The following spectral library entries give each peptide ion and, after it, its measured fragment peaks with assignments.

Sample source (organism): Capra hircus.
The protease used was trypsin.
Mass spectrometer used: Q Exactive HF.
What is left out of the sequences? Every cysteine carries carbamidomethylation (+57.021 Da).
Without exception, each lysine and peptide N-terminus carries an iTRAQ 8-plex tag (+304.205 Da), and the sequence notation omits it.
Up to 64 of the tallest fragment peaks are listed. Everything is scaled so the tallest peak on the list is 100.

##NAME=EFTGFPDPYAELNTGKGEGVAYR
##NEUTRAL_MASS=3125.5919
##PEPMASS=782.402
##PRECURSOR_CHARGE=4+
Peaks
2885.91:24
2653.81:18
1799.88:14
1383.98:15
1098.55:40 (b7)
1015.04:33 (y16^2+)
1005.99:18
886.45:57 (b5)
884.97:34 (y14^2+)
858.45:64
849.46:26 (y13^2+)
784.93:24 (y12^2+)
751.36:63 (y7)
740.40:19
739.39:100 (b4)
728.40:37 (y11^2+)
721.38:22 (b4-18)
694.37:19
692.31:15
682.37:33 (b3)
664.36:16 (b3-18)
620.85:26 (y9^2+)
581.31:31 (b2)
565.31:40 (y5)
464.00:14
461.20:16 (int PYAE)
451.31:22
434.25:85 (b1)
433.25:14
409.22:19 (y3)
332.16:17
305.21:30 (intact tag)
261.12:34 (int PY)
233.13:89 (int PY-28)
227.42:24
221.19:39
219.19:36
213.09:90 (int PD)
203.18:49
201.18:43
185.09:38 (int PD-28)
175.12:27 (y1)
161.95:13
159.11:26
149.12:16
147.11:48
145.10:24
141.10:20
138.66:12
136.08:42 (imm Y)
125.06:11
110.07:39
How sure: 0.99